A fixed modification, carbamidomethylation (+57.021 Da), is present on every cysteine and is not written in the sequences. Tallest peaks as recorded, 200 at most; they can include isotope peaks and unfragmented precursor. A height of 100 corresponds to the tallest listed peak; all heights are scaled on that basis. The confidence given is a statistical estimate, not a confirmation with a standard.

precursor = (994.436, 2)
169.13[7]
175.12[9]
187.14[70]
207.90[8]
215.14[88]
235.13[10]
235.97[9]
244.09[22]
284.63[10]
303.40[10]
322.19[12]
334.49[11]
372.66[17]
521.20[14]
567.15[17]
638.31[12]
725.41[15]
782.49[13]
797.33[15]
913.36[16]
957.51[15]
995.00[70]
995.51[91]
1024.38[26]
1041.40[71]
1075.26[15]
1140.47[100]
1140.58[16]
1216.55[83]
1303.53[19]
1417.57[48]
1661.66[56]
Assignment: TLLNENYVEDDDNMFR, 0.99
Modified residues: none; Elemental formula: C84H126N22O32S; Calculated mass: 1986.8629 Da; Matched intensity: 47%; Bonds covered: 8 of 15; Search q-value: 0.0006; Residues whose order the peaks leave open: T1-L2, L3-E5, E9-D10, D11-M14
Peak annotations:
175.12,y1
187.14,a2
215.14,b2
244.09,internal-NE
322.19,y2
521.20,y8^2
797.33,y6
1041.40,y8
1140.47,y9
1303.53,y10
1417.57,y11

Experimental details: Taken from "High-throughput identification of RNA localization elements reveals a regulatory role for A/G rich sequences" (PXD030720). The biological material was derived from Mus musculus. Recorded for this sample: material: RNA pull-down eluate from differentiated neuronal cell lysate; extract: desthiobiotinylated RNA affinity purification. The protease used was trypsin. Tandem mass spectra were obtained on Q Exactive HF. Note that fragments of known charge are reported as if singly charged.